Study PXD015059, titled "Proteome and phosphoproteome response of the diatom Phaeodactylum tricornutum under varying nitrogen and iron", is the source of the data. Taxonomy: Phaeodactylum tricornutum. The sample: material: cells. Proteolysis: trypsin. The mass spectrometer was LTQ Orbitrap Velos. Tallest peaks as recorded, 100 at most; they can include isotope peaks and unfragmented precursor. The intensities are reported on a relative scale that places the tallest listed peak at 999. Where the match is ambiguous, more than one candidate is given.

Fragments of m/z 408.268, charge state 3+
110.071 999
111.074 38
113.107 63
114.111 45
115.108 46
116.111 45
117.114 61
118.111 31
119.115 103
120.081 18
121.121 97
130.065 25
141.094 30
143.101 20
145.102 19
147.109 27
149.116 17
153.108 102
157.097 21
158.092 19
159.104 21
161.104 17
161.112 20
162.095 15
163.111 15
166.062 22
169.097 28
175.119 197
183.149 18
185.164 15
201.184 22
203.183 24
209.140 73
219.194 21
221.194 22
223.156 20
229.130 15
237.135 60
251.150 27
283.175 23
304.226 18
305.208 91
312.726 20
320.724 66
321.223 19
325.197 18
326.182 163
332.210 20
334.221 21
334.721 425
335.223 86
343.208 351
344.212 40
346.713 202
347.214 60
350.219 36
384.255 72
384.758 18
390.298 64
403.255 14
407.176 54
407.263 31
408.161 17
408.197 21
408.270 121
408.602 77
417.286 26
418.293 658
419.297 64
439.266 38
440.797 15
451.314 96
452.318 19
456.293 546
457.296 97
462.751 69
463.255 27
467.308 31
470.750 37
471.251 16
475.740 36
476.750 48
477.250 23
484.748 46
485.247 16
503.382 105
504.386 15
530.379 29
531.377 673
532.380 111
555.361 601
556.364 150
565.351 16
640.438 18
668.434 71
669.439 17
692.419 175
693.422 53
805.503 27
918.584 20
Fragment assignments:
* 110.071 = H immonium
* 111.074 = H immonium isotope
* 113.107 = reporter ion
* 114.111 = reporter ion
* 115.108 = reporter ion
* 116.111 = reporter ion
* 117.114 = reporter ion
* 118.111 = reporter ion
* 119.115 = reporter ion
* 121.121 = reporter ion
* 158.092 = y1-NH3
* 169.097 = int(PA)
* 175.119 = y1
* 209.140 = int(HV-CO)
* 223.156 = int(LH-CO)
* 229.130 = y2-NH3
* 237.135 = int(HV)
* 251.150 = int(LH)
* 325.197 = y3-H2O
* 326.182 = y3-NH3
* 334.721 = b3^2+
* 335.223 = b3^2+ isotope
* 343.208 = y3
* 344.212 = y3 isotope
* 346.713 = y6^2+
* 347.214 = y6^2+ isotope
* 350.219 = int(LHV)
* 384.255 = b4^2+
* 384.758 = b4^2+ isotope
* 390.298 = a1
* 403.255 = y7^2+
* 408.270 = p^3+
* 408.602 = p^3+ isotope
* 418.293 = b1
* 419.297 = b1 isotope
* 439.266 = y4-NH3
* 440.797 = b5^2+
* 456.293 = y4
* 457.296 = y4 isotope
* 503.382 = a2
* 504.386 = a2 isotope
* 531.377 = b2
* 532.380 = b2 isotope
* 555.361 = y5
* 556.364 = y5 isotope
* 640.438 = a3
* 668.434 = b3
* 669.439 = b3 isotope
* 692.419 = y6
* 693.422 = y6 isotope
* 805.503 = y7
Sequence: [+304.2054]-LLHVLPAR, probability 0.99
PTMs: an iTRAQ 8-plex tag on the N-terminus
Molecular formula: C50[13C]7H99N16[15N]O12
Explained intensity: 83%
Protein: RRM domain-containing protein (PTTT1_LOCUS10187, A0A8J9T0V5)
Organism: Phaeodactylum tricornutum
Observed mass: 1221.782 Da
Residues the ladder does not order: P6-A7